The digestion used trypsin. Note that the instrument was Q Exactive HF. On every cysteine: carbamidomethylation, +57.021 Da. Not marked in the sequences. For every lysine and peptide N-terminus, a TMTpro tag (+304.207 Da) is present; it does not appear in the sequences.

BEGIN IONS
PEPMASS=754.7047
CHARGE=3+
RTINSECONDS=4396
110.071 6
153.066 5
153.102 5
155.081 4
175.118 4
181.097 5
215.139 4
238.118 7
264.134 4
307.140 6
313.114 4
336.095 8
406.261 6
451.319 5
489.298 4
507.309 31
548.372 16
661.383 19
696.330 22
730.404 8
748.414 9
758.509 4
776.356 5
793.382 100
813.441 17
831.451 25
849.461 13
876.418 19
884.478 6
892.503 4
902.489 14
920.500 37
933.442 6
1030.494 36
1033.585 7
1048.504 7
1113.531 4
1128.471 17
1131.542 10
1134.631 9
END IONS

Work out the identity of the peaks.
175.118  y1 +R
696.330  y6
793.382  y7 +P
1128.471  y10 +PGT[Phospho]
406.261  b1 +T
507.309  b2 +T
661.383  b4 +PG
748.414  b5 +S
849.461  b6 +T
920.500  b7 +A
1033.585  b8 +I
1134.631  b9 +T
776.356  y7-NH3
876.418  y8-H3PO4
933.442  y9-H3PO4
1030.494  y10-H3PO4
1131.542  y11-H3PO4
489.298  b2-H2O
730.404  b5-H2O
831.451  b6-H2O
902.489  b7-H2O
892.503  a7
155.081  int(PG)
215.139  int(IT)
336.095  int(PGT[Phospho])

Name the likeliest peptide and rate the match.
TTPGSTAITPGT[Phospho]PPSYSSR
Conf.: confident, 99%